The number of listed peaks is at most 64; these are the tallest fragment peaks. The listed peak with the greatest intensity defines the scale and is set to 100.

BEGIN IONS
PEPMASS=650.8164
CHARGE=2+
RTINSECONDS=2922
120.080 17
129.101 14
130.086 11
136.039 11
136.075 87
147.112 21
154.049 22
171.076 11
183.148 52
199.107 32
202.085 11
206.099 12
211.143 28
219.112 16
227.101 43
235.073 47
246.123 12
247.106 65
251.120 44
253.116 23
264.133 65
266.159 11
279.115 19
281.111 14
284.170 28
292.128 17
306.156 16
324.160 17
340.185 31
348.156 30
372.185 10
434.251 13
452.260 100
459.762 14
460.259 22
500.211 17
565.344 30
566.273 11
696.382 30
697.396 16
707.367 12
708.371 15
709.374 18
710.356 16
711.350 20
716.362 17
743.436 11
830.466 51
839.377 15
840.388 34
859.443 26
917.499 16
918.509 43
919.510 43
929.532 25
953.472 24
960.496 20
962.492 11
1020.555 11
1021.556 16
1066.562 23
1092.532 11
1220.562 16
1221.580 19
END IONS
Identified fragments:
- y1 +K, 147.112
- y6, 711.350
- y7 +E, 840.388
- y8 +L, 953.472
- y9 +L, 1066.562
- b2 +SM[+15.9949], 235.073
- b3 +L, 348.156
- y1-H2O, 129.101
- y1-NH3, 130.086
- b2-CH4SO, 171.076
- imm. F, 120.080
Leading candidate: SM[+15.9949]LLEAMFNTK, 0.90
Molecular formula: C56H93N13O18S2; Precursor error: -1.6 ppm; Matched intensity: 16%; Bonds covered: 5 of 10; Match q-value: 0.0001; From protein: Exportin-2 (xpo-2, Q965V4); Position in protein: 88-98; Protein's organism: Caenorhabditis elegans

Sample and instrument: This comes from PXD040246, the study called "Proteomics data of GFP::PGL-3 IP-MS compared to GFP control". The sample under study is from Caenorhabditis elegans. Sample details: material: embryos; treatment: heat stress (26 °C); extract: GFP-Trap immunoprecipitation. Protein digestion was performed with trypsin. Instrument: Orbitrap Exploris 480 (fragmentation by HCD).